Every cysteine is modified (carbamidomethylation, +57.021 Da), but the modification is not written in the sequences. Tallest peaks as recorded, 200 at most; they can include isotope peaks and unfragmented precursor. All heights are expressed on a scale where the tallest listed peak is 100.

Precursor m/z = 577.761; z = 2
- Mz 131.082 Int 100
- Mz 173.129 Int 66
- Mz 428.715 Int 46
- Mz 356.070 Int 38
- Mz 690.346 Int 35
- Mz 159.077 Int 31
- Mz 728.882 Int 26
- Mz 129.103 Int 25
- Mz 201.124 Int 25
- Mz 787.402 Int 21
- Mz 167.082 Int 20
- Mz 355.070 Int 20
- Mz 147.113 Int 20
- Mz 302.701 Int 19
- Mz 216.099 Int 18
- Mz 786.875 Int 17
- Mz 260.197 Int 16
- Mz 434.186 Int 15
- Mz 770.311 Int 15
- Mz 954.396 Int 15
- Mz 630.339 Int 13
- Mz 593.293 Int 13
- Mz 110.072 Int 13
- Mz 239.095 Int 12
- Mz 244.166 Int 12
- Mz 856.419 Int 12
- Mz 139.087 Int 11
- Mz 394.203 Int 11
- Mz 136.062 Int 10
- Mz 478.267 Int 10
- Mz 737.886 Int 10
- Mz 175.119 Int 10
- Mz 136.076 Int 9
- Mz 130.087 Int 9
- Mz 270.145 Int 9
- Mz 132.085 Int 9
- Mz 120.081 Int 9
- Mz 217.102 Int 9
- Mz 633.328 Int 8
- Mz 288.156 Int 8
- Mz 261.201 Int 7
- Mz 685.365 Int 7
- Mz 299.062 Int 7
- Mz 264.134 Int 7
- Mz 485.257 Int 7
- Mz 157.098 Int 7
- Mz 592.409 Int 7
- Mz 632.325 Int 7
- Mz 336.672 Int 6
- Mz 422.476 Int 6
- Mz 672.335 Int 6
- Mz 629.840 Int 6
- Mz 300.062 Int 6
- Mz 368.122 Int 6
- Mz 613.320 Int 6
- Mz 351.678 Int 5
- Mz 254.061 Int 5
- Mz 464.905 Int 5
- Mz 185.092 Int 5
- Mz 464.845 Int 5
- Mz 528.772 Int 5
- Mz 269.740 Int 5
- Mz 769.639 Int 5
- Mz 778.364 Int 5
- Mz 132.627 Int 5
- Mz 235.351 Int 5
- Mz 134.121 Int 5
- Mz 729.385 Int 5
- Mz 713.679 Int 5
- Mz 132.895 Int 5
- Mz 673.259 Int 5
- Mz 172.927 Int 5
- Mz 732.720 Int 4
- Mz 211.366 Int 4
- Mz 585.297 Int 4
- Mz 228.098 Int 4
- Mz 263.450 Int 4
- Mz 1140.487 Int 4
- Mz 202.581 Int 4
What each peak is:
- 147.11: y1 +K
- 244.17: y2 +P
- 478.27: y4 +FS
- 593.29: y5 +D
- 690.35: y6 +P
- 787.40: y7 +P
- 394.20: y7(2+)
- 954.40: y8 +S[Phospho]
- 201.12: b2 +SI
- 368.12: b3 +S[Phospho]
- 129.10: y1-18
- 130.09: y1-17
- 672.34: y6-18
- 336.67: y6-18(2+)
- 856.42: y8-98
- 428.72: y8-98(2+)
- 485.26: y9-98(2+)
- 270.15: b3-98
- 173.13: a2
- 528.77: precursor-98(2+)
- 120.08: F immonium
Best candidate: SIS[Phospho]PPDFSPK
Posterior probability: 99%
Other possibilities: nothing close
Molecular formula: C49H76N11O19P; Calculated monoisotopic mass: 1153.5057 Da; Explained intensity: 37%; Bonds covered: 7 of 9; Stretches of unproven order: S1-I2, F7-S8

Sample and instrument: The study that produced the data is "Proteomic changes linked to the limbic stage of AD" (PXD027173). The origin of the sample is Homo sapiens. Protease for the digest: trypsin. Acquisition details: instrument Q Exactive HF, fragmentation HCD.